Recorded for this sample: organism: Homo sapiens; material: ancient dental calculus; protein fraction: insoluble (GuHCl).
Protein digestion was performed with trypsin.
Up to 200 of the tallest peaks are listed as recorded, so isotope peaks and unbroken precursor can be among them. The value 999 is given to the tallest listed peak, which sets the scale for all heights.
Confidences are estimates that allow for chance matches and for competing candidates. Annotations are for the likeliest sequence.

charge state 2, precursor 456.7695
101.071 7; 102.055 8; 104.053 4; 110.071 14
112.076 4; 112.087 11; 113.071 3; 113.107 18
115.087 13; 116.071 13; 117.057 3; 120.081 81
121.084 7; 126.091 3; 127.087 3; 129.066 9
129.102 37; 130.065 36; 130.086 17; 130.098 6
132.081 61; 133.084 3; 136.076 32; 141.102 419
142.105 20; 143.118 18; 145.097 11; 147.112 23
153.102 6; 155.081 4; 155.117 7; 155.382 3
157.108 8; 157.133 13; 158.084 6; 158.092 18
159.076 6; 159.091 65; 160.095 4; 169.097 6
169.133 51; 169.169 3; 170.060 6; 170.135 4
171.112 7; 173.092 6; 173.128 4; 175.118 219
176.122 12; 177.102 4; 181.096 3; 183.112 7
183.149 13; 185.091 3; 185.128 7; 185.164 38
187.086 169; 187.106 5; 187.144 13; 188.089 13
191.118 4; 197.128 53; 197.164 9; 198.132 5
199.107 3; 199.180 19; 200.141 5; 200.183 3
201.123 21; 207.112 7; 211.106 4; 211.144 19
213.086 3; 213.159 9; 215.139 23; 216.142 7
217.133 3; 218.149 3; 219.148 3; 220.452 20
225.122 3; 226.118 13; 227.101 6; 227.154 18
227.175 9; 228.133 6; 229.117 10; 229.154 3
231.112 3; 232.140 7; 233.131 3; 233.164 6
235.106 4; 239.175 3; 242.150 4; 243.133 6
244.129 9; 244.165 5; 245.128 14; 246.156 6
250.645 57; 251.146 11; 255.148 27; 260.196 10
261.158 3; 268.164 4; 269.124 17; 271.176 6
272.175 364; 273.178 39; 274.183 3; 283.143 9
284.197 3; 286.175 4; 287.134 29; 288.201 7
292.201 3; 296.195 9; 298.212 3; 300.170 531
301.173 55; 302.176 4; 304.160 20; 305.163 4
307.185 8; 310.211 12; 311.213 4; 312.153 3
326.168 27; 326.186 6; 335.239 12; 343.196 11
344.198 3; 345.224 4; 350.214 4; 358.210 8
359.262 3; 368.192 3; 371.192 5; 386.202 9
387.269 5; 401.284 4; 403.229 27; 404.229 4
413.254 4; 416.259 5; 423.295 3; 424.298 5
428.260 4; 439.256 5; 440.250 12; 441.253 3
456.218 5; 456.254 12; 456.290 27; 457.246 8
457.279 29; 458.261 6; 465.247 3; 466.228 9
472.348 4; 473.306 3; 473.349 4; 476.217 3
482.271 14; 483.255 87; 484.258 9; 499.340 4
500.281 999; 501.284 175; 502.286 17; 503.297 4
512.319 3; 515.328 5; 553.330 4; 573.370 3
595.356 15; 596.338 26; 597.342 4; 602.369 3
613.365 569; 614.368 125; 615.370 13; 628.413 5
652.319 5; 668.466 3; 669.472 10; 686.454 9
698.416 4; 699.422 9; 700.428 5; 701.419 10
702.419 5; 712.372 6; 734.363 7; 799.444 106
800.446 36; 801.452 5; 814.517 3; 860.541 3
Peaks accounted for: 175.118 (y1+ +R), 304.160 (y2+ +E), 403.229 (y3+ +V), 500.281 (y4+ +P), 250.645 (y4++), 613.365 (y5+ +I), 307.185 (y5++), 799.444 (y6+ +W), 300.170 (b2+ +LW), 413.254 (b3+ +I), 157.108 (y1-H2O+), 158.092 (y1-NH3+), 287.134 (y2-NH3+), 386.202 (y3-NH3+), 482.271 (y4-H2O+), 483.255 (y4-NH3+), 595.356 (y5-H2O+), 596.338 (y5-NH3+), 272.175 (a2+), 169.133 (internal-PV-CO), 183.149 (internal-IP-CO), 197.128 (internal-PV), 201.123 (internal-VE-CO), 211.106 (internal-VE-H2O), 211.144 (internal-IP), 229.117 (internal-VE), 310.211 (internal-IPV), 326.168 (internal-PVE), 439.256 (internal-IPVE), 102.055 (immonium E), 112.087 (immonium R-NH3), 159.091 (immonium W), 160.095 (immonium W isotope), 170.135 (internal-PV-CO isotope), 176.122 (y1+ isotope), 198.132 (internal-PV isotope), 251.146 (y4++ isotope), 273.178 (a2+ isotope), 274.183 (a2+ 2nd isotope), 301.173 (b2+ isotope), 302.176 (b2+ 2nd isotope), 305.163 (y2+ isotope), 311.213 (internal-IPV isotope), 404.229 (y3+ isotope), 484.258 (y4-NH3+ isotope), 501.284 (y4+ isotope), 502.286 (y4+ 2nd isotope), 597.342 (y5-NH3+ isotope), 614.368 (y5+ isotope), 615.370 (y5+ 2nd isotope), 800.446 (y6+ isotope), 801.452 (y6+ 2nd isotope)
Plausible peptides:
#1 LWIPVER - 99%
Modified residues: none; Error: +1.7 ppm; Explained intensity: 68%